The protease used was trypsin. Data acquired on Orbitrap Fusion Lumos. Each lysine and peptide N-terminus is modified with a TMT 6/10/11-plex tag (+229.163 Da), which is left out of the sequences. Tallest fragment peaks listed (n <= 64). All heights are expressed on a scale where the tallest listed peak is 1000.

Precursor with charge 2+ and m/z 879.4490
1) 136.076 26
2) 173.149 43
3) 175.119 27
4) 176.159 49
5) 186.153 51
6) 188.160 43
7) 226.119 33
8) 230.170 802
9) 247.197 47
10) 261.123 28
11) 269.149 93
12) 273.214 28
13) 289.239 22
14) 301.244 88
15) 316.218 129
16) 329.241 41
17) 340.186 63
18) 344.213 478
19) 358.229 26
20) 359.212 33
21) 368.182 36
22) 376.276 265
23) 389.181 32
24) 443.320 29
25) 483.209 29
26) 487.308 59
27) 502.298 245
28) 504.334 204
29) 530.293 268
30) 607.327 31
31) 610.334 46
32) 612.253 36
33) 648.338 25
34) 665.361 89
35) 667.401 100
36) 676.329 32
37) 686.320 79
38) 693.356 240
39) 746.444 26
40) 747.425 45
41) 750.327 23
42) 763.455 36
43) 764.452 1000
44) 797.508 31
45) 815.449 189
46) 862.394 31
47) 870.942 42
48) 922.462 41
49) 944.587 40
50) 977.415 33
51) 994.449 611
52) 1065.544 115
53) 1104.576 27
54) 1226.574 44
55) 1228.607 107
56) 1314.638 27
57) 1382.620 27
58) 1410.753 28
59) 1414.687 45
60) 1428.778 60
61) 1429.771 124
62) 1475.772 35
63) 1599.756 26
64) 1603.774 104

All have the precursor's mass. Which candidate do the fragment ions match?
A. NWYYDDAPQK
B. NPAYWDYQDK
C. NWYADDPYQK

C, that is, NWYADDPYQK.

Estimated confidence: secure, 99%
Annotated peaks: y1 at 376.276 | y2 at 504.334 | y3 at 667.401 | y4 at 764.452 | y7 at 1065.544 | y8 at 1228.607 | y9 at 1414.687 | b1 at 344.213 | b2 at 530.293 | b3 at 693.356 | b6 at 994.449 | b9 at 1382.620 | y2-NH3 at 487.308 | y4-H2O at 746.444 | y4-NH3 at 747.425 | b3-NH3 at 676.329 | b5-NH3 at 862.394 | b6-NH3 at 977.415 | a1 at 316.218 | a2 at 502.298 | a3 at 665.361 | precursor-NH3++ at 870.942 | int PY at 261.123 | int PYQ at 389.181 | imm Y at 136.076 | cleaved tag at 230.170